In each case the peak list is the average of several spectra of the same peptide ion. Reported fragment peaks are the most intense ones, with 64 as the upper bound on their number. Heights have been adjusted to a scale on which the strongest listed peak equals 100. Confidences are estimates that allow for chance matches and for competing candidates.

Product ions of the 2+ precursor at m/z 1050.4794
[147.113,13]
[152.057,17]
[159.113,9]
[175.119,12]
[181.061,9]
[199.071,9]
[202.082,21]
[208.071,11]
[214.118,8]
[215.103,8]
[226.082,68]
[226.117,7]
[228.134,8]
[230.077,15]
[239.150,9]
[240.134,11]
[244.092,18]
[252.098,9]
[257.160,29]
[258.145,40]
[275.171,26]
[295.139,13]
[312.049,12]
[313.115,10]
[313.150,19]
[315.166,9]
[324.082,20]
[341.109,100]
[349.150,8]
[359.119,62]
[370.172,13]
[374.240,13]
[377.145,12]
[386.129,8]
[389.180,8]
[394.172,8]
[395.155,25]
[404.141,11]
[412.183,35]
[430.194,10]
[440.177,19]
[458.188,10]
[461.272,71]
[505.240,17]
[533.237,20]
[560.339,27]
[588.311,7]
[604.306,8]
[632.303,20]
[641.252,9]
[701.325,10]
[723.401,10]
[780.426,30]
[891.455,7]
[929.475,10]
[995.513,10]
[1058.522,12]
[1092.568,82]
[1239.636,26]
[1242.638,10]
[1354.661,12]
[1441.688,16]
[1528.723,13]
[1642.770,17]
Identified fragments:
  147.113 y1
  275.171 y2
  374.240 y3
  461.272 y4
  560.339 y5
  723.401 y6
  780.426 y7
  995.513 y9
  1092.568 y10
  1239.636 y11
  1354.661 y12
  1441.688 y13
  1528.723 y14
  1642.770 y15
  244.092 b2
  359.119 b3
  458.188 b4
  257.160 y2-H2O
  258.145 y2-NH3
  891.455 y8-NH3
  226.082 b2-H2O
  341.109 b3-H2O
  440.177 b4-H2O
  641.252 b6-H2O
  430.194 a4
  202.082 internal NS
  214.118 internal VN
  215.103 internal DV
  228.134 internal VQ
  230.077 internal ND
  295.139 internal PSQ-H2O
  313.150 internal PSQ
  315.166 internal SVQ
  349.150 internal QGY
  370.172 internal PSQG
  404.141 internal NSSD
  533.237 internal PSQGY
  632.303 internal PSQGYV
Proposed sequence: ENDVNSSDFPSQGYVSVQK
Probability: 99%
Other possibilities: -
Mods: none
Monoisotopic mass: 2098.9443 Da
Explained intensity: 74%
Order not shown by the fragments: E1-N2, S11-Q12

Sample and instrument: Organism(s): Escherichia coli. Fragmentation was done with HCD.